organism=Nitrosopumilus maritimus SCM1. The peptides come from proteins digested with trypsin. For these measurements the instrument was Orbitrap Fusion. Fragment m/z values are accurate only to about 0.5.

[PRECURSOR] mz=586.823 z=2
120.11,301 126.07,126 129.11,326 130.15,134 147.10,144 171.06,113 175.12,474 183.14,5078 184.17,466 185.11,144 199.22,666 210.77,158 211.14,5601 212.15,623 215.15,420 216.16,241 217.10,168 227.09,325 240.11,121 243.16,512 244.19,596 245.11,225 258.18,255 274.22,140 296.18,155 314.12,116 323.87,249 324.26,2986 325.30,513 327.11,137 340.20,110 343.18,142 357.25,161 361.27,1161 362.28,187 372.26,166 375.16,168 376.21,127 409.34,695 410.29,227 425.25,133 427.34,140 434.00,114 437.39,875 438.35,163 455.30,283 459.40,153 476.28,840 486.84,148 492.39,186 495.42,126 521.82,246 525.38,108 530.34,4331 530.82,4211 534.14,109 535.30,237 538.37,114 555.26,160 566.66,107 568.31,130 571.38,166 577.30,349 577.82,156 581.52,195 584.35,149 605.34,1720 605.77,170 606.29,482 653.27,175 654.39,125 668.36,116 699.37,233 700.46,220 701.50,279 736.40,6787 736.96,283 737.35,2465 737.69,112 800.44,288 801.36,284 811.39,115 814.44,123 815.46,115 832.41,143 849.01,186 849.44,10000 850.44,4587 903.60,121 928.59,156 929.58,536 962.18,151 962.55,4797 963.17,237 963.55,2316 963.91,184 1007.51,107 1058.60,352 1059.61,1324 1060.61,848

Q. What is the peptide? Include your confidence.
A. LPIIMEDSVR
Match confidence: firm

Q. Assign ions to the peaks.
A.
175.12 y1
183.14 a2
211.14 b2
324.26 b3
361.27 y3
362.28 y3 isotope
409.34 a4
437.39 b4
438.35 b4 isotope
476.28 y4
530.34 y9++
605.34 y5
736.40 y6
849.44 y7
850.44 y7 isotope
962.55 y8
1059.61 y9
1060.61 y9 isotope

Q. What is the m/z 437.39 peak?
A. m/z 437.39 is labelled b4, which refers to the first 4 residues (LPII), charge 1+.